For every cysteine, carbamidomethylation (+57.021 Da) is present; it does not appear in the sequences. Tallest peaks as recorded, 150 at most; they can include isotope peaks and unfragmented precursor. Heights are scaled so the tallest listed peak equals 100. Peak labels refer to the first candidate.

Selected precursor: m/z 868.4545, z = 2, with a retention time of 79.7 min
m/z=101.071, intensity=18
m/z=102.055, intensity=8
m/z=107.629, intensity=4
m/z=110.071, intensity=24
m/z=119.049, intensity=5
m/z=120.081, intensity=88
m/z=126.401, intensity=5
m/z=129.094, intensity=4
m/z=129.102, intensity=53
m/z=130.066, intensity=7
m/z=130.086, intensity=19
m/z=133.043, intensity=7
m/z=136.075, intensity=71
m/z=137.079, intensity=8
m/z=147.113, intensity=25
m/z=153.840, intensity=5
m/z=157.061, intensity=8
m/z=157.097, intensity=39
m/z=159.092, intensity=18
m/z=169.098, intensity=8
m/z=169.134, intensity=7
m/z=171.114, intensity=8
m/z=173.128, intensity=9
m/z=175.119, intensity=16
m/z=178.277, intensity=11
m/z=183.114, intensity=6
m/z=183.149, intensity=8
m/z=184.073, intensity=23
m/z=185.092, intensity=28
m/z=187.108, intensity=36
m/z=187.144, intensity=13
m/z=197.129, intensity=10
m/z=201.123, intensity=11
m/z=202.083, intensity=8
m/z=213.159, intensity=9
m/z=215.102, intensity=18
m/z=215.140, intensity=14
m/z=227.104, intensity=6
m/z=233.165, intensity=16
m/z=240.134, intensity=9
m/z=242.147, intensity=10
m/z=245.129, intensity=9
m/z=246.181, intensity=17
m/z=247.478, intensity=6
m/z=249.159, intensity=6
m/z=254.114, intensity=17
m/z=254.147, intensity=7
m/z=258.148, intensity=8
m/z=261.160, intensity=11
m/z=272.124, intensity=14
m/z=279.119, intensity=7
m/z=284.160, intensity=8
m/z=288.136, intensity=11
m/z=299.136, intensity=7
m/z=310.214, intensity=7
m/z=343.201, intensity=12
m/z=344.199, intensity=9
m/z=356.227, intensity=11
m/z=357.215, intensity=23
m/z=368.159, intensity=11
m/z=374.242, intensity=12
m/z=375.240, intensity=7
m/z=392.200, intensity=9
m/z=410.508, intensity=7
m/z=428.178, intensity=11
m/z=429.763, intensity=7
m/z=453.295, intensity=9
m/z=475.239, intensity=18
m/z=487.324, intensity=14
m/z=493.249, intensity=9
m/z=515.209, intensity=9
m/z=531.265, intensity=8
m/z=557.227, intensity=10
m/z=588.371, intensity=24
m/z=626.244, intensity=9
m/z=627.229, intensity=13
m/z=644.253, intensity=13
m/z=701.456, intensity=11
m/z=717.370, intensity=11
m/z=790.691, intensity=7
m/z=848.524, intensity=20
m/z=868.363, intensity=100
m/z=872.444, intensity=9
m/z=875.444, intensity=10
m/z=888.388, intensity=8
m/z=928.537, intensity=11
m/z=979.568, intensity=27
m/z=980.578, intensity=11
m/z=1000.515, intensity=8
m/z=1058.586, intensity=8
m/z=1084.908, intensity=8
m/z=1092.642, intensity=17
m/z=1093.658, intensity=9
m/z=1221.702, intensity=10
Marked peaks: 147.113 y1+, 246.181 y2+, 374.242 y3+, 487.324 y4+, 588.371 y5+, 701.456 y6+, 848.524 y7+, 979.568 y8+, 1092.642 y9+, 1221.702 y10+, 185.092 b2+, 272.124 b3+, 515.209 b5+, 644.253 b6+, 129.102 y1-H2O+, 130.086 y1-NH3+, 356.227 y3-H2O+, 357.215 y3-NH3+, 254.114 b3-H2O+, 368.159 b4-H2O+, 626.244 b6-H2O+, 627.229 b6-NH3+, 157.097 a2+, 299.136 internal PSN, 343.201 internal TIQ, 392.200 internal IMF, 428.178 internal PSNE, 493.249 internal MFLT, 101.071 immonium Q, 102.055 immonium E, 120.081 immonium F, 980.578 y8+ isotope
Sequences that fit: {"SPSNEEIMFLTIQVK": "99%"}
Explained intensity: 44% | Bonds covered: 12 of 14 | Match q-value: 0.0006 | Source protein: Alpha-2-macroglobulin (LOC113922167, A0A6J2D0A8) | Position in protein: 94-108 | Protein's organism: Zalophus californianus | Observed mass: 1734.894 Da | Order taken from the database: S1-P2, N4-E5

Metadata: The biological material was derived from Zalophus californianus. The sample: material: plasma, undepleted. Protein digestion was performed with trypsin. The spectra were recorded on Orbitrap Fusion Lumos.